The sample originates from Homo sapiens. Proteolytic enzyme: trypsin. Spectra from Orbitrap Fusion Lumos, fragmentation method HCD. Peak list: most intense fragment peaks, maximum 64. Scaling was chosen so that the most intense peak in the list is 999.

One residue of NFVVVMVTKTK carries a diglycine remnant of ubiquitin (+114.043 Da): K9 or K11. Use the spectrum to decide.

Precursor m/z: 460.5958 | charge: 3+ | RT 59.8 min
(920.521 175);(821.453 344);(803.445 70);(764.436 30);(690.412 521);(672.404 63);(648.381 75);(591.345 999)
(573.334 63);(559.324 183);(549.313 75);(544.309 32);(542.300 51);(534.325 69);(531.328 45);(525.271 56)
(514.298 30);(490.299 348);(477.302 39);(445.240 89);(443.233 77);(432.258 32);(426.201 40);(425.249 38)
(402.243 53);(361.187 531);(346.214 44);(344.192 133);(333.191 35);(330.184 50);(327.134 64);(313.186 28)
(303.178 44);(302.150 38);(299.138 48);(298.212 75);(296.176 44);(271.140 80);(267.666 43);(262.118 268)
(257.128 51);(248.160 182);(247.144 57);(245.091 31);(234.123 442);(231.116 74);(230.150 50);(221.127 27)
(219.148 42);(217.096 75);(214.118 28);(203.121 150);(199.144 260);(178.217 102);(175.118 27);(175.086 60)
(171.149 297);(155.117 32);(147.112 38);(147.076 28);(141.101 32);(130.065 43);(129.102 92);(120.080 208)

y(1) at 147.112 and y(2) at 248.160 can be matched with the modification on K9, but not with it on K11. It is on K9, making the peptide NFVVVMVTK(gg)TK.

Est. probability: 0.99
Identified fragments: 147.112 -> y(1) | 248.160 -> y(2) | 490.299 -> y(3) | 591.345 -> y(4) | 296.176 -> y(4)^2 | 690.412 -> y(5) | 821.453 -> y(6) | 920.521 -> y(7) | 262.118 -> b(2) | 361.187 -> b(3) | 559.324 -> b(5) | 129.102 -> y(1)-H2O | 230.150 -> y(2)-H2O | 573.334 -> y(4)-H2O | 672.404 -> y(5)-H2O | 803.445 -> y(6)-H2O | 245.091 -> b(2)-NH3 | 443.233 -> b(4)-NH3 | 542.300 -> b(5)-NH3 | 234.123 -> a(2) | 333.191 -> a(3) | 531.328 -> a(5) | 171.149 -> VV-CO internal | 199.144 -> VV internal | 203.121 -> VM-CO internal | 219.148 -> FV-CO internal | 231.116 -> VM internal | 247.144 -> FV internal | 298.212 -> VVV internal | 330.184 -> VVM internal | 344.192 -> TK(gg) internal | 346.214 -> FVV internal | 445.240 -> TK(gg)T internal | 544.309 -> VTK(gg)T internal | 120.080 -> imm F